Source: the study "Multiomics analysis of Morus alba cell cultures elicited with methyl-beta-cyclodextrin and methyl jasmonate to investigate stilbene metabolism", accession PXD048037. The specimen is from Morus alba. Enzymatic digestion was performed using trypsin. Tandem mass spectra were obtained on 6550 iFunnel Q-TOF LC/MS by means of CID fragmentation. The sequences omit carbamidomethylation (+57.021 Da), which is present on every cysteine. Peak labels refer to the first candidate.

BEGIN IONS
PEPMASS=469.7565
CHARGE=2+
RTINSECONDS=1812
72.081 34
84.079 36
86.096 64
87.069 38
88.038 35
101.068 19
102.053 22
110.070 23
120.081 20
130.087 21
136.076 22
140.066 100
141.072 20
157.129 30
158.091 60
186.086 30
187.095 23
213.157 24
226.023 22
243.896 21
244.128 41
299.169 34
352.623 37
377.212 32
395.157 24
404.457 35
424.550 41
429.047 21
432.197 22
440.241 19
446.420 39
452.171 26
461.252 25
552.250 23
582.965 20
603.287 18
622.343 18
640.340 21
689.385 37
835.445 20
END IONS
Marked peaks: no assignments
Best candidate: unassigned
Neutral mass: 937.498 Da